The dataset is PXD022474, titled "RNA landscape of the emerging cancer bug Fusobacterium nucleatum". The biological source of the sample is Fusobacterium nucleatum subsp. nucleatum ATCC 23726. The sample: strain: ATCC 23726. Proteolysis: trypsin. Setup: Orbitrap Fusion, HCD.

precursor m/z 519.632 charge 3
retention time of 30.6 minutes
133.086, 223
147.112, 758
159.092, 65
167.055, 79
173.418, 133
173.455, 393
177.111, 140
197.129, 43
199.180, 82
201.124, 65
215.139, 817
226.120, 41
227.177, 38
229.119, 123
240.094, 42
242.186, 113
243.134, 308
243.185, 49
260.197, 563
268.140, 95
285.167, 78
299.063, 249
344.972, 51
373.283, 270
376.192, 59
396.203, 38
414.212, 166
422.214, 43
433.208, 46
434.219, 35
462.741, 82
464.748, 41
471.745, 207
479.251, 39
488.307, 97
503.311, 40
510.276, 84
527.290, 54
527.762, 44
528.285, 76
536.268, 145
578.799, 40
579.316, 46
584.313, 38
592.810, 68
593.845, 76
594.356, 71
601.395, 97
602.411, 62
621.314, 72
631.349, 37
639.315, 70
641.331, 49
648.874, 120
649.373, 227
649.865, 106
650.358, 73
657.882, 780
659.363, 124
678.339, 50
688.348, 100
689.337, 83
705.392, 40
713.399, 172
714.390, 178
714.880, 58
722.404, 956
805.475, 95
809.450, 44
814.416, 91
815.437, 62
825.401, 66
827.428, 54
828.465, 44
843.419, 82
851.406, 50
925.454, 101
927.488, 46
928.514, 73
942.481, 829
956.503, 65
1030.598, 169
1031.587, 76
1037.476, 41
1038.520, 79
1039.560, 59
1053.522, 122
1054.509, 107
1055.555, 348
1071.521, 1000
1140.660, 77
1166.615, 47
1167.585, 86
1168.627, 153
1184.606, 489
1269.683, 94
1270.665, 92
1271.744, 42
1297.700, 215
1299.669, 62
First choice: IEQRPQGFLDIIK (prob. 99%)
Monoisotopic mass: 1555.8722 Da
Explained intensity: 49%
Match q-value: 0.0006
Protein's organism: Fusobacterium nucleatum
Order not fixed by the main ion series: P5-Q6, G7-F8
Assigned peaks:
147.11,y1
199.18,internal II-CO
201.12,internal LD-CO
215.14,a2
226.12,internal PQ
227.18,internal II
229.12,internal LD
242.19,y2-H2O
243.13,b2
260.20,y2
285.17,internal QR
373.28,y3
396.20,internal EQR-H2O
414.21,internal EQR
433.21,internal GFLD
488.31,y4
510.28,b4-NH3
527.29,b4
592.81,b10++
593.85,y10++
601.40,y5
648.87,y11-H2O++
649.37,y11-NH3++
657.88,y11++
713.40,y12-H2O++
722.40,y12++
805.48,y7
956.50,b8
1030.60,y9
1166.62,b10-H2O
1167.59,b10-NH3
1184.61,b10
1297.70,b11